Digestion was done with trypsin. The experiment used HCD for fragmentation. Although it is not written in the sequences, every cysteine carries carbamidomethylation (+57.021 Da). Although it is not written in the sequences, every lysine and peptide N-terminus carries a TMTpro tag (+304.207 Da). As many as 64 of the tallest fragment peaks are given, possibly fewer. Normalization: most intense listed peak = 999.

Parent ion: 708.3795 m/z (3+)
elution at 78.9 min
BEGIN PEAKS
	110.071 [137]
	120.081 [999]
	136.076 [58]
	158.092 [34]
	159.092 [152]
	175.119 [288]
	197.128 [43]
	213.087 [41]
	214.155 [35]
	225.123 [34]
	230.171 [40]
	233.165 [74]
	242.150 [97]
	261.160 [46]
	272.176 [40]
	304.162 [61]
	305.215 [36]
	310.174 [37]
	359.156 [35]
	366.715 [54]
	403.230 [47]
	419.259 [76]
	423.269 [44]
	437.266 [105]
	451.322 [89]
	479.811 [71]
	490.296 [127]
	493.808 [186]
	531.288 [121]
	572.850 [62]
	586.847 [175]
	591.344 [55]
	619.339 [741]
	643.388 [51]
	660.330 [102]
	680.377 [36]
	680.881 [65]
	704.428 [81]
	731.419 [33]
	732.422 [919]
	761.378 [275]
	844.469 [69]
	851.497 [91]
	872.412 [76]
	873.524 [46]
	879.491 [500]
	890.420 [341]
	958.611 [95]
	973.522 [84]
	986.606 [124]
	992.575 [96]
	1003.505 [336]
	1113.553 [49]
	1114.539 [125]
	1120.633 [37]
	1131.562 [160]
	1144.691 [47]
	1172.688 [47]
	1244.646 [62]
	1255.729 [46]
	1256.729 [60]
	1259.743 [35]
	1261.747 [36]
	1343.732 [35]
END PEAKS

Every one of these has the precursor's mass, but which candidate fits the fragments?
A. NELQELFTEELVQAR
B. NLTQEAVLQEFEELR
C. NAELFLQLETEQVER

Answer: C (NAELFLQLETEQVER). Counting the matched b and y ions gives 3 for A, 2 for B and 17 for C.

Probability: 99%
What each peak is: {"120.081": "imm(F)", "158.092": "y1-NH3", "175.119": "y1", "214.155": "int LQ-CO", "233.165": "int LF-CO", "242.150": "int LQ", "261.160": "int LF", "304.162": "y2", "305.215": "cleaved tag", "359.156": "int TEQ", "403.230": "y3", "419.259": "b1", "490.296": "b2", "531.288": "y4", "591.344": "a3", "619.339": "b3", "660.330": "y5", "704.428": "a4", "732.422": "b4", "761.378": "y6", "851.497": "a5", "872.412": "y7-H2O", "879.491": "b5", "890.420": "y7", "992.575": "b6", "1003.505": "y8", "1113.553": "y9-H2O", "1114.539": "y9-NH3", "1120.633": "b7", "1131.562": "y9", "1244.646": "y10"}